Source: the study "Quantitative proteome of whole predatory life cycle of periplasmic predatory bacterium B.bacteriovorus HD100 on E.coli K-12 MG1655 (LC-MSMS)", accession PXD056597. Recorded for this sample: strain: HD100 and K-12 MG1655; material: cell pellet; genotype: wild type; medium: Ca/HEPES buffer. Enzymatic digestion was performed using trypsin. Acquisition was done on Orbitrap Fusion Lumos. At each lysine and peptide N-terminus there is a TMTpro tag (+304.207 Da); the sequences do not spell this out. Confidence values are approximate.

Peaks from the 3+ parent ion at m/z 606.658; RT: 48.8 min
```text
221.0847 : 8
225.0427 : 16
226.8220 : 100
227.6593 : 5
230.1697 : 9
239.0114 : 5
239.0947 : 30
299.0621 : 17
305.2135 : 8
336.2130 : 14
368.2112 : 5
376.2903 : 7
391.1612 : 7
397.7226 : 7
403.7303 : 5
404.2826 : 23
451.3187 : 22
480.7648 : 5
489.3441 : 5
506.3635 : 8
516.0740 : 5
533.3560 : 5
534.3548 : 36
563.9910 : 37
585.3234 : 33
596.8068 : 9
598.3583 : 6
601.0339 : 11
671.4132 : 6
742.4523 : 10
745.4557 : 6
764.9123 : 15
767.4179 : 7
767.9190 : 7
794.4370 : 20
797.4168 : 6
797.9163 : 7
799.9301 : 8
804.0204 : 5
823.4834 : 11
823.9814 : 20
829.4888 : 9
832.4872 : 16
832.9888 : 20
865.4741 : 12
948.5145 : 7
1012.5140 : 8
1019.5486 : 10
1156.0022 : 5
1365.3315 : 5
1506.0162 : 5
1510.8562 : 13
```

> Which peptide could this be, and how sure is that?
VFQDAM(+15.99)AHM(+15.99)K, probability 99%

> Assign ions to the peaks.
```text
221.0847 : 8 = none
225.0427 : 16 = none
226.8220 : 100 = none
227.6593 : 5 = none
230.1697 : 9 = none
239.0114 : 5 = none
239.0947 : 30 = none
299.0621 : 17 = none
305.2135 : 8 = whole tag
336.2130 : 14 = y3-CH4SO²⁺
368.2112 : 5 = y3²⁺
376.2903 : 7 = a1
391.1612 : 7 = none
397.7226 : 7 = none
403.7303 : 5 = y4²⁺
404.2826 : 23 = b1
451.3187 : 22 = y1
480.7648 : 5 = none
489.3441 : 5 = none
506.3635 : 8 = none
516.0740 : 5 = none
533.3560 : 5 = none
534.3548 : 36 = y2-CH4SO
563.9910 : 37 = none
585.3234 : 33 = precursor-CH4SO³⁺
596.8068 : 9 = none
598.3583 : 6 = y2
601.0339 : 11 = none
671.4132 : 6 = y3-CH4SO
742.4523 : 10 = y4-CH4SO
745.4557 : 6 = none
764.9123 : 15 = none
767.4179 : 7 = none
767.9190 : 7 = none
794.4370 : 20 = b4
797.4168 : 6 = none
797.9163 : 7 = none
799.9301 : 8 = none
804.0204 : 5 = none
823.4834 : 11 = none
823.9814 : 20 = none
829.4888 : 9 = none
832.4872 : 16 = none
832.9888 : 20 = none
865.4741 : 12 = b5
948.5145 : 7 = b6-CH4SO
1012.5140 : 8 = b6
1019.5486 : 10 = b7-CH4SO
1156.0022 : 5 = none
1365.3315 : 5 = none
1506.0162 : 5 = none
1510.8562 : 13 = none
```

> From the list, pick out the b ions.
b1, b4, b5 and b6.

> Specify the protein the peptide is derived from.
Phosphate-specific transport system accessory protein PhoU (phoU, Q6MP49), residues 166 to 175.

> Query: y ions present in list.
y1, y2, y3 and y4.

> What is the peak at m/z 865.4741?
Assignment for m/z 865.4741: b5, i.e. the first 5 residues (VFQDA), charge 1+.